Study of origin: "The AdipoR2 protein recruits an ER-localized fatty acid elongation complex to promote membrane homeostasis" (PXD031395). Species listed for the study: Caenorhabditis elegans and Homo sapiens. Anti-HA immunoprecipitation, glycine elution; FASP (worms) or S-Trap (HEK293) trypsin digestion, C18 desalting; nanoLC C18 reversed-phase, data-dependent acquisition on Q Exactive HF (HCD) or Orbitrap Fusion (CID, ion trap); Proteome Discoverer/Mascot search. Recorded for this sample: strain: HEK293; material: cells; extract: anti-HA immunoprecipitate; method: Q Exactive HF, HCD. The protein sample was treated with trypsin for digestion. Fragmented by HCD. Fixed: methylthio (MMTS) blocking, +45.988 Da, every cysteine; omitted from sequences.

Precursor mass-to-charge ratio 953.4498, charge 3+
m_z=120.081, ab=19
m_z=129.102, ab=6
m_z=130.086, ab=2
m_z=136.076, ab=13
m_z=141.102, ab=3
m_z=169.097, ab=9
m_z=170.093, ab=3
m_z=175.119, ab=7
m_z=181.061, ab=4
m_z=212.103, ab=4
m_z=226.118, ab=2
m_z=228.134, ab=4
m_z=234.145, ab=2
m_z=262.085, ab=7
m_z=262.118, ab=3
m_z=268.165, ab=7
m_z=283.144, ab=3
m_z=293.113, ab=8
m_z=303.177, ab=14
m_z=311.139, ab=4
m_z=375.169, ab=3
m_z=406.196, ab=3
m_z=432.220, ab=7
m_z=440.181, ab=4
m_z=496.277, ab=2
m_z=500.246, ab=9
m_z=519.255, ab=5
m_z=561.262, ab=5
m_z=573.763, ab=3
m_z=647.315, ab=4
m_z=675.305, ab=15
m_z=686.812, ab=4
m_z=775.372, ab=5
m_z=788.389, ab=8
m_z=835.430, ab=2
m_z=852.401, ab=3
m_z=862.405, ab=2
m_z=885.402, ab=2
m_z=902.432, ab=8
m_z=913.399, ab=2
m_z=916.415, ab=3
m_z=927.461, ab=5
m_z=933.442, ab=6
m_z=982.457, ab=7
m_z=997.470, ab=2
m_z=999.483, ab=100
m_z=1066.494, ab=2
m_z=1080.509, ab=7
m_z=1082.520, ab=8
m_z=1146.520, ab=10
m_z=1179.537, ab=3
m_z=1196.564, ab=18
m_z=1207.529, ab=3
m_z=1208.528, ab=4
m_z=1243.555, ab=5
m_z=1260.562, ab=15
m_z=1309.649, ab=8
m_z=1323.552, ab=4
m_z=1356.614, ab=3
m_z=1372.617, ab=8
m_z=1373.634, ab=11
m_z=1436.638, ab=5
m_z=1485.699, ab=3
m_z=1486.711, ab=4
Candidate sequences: none found
Observed mass: 2857.328 Da